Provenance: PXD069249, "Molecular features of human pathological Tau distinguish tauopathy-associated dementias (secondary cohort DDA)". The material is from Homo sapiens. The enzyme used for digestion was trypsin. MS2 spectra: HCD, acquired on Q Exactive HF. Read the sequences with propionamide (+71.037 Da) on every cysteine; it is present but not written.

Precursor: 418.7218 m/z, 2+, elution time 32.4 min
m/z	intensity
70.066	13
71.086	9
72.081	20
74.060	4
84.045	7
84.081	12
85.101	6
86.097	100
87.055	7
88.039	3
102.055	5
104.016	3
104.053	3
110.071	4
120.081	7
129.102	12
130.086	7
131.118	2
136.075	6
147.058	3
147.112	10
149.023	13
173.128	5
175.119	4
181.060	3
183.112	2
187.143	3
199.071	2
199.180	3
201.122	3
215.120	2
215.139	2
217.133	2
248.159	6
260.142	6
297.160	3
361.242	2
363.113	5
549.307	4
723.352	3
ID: LCGMLTK
Est. probability: 98%
Runners-up: none found
Modified residues: only the fixed ones; Chemical formula: C35H65N9O10S2; Theoretical neutral mass: 835.4296 Da; Error: -0.6 ppm; Share of listed intensity explained: 57%; Bonds covered: 5 of 6
Annotated peaks: immonium T 74.060, immonium K-NH3 84.081, immonium L/I 86.097, immonium M 104.053, y1-H2O+ 129.102, y1-NH3+ 130.086, y1+ 147.112, LT-CO internal 187.143, LT internal 215.139, y2+ 248.159, a2+ 260.142, y3+ 361.242, CGM internal 363.113, y5+ 549.307, y6+ 723.352